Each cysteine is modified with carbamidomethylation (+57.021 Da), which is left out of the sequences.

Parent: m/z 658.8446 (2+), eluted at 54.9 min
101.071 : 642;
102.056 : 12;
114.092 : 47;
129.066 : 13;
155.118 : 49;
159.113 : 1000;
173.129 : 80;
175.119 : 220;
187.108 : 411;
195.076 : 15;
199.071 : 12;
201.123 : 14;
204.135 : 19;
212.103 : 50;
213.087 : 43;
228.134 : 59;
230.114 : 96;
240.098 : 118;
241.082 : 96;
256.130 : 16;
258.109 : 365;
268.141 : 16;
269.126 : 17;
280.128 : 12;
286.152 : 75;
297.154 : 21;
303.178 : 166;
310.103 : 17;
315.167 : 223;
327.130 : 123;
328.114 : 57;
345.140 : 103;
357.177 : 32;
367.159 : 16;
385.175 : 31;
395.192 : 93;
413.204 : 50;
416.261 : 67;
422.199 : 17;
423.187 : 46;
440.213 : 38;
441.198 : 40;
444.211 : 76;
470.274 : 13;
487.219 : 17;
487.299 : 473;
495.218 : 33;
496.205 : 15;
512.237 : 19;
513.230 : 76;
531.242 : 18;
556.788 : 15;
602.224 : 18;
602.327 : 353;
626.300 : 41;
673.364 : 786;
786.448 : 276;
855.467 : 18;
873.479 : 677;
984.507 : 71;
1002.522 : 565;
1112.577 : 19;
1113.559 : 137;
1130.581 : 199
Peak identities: 175.119 = y1 +R, 303.178 = y2 +Q, 416.261 = y3 +I, 487.299 = y4 +A, 602.327 = y5 +D, 673.364 = y6 +A, 786.448 = y7 +I, 873.479 = y8 +S, 1002.522 = y9 +E, 1130.581 = y10 +Q, 187.108 = b2 +SV, 315.167 = b3 +Q, 444.211 = b4 +E, 531.242 = b5 +S, 286.152 = y2-NH3, 470.274 = y4-NH3, 855.467 = y8-H2O, 984.507 = y9-H2O, 1112.577 = y10-H2O, 1113.559 = y10-NH3, 556.788 = y10-H2O²⁺, 297.154 = b3-H2O, 513.230 = b5-H2O, 159.113 = a2, 173.129 = internal SI-CO, 201.123 = internal SI, 228.134 = internal VQ, 230.114 = internal QE-CO, 240.098 = internal QE-H2O, 258.109 = internal QE, 327.130 = internal QES-H2O, 345.140 = internal QES, 357.177 = internal VQE, 101.071 = Q immonium, 102.056 = E immonium
Candidate peptides:
- SVQESIADAIQR - 99%
Mods: none
Calculated monoisotopic mass: 1315.6732 Da
Mass error: +1.1 ppm
Backbone bonds with an ion: 10 of 11
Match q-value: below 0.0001
Measured neutral mass: 1315.675 Da

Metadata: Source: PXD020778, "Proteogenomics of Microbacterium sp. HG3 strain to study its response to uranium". The sample derives from Microbacterium sp. Recorded for this sample: strain: HG3. Proteolytic enzyme: trypsin. Instrument used: Q Exactive HF.